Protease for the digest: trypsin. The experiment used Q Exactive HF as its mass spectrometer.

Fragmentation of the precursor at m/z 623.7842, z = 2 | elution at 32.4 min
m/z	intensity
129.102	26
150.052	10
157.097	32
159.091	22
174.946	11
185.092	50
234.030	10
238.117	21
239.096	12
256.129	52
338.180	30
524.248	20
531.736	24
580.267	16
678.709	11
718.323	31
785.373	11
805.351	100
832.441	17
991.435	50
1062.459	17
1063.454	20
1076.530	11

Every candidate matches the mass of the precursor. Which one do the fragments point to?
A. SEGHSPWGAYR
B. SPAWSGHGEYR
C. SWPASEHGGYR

Candidate B.

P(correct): 99%
What each peak is: y2 at 338.18 | y4 at 524.25 | y6 at 718.32 | y7 at 805.35 | y8 at 991.44 | y9 at 1062.46 | y9^2 at 531.74 | y10^2 at 580.27 | b2 at 185.09 | b3 at 256.13 | b3-H2O at 238.12 | a2 at 157.10 | immonium W at 159.09 | y9 iso1 at 1063.45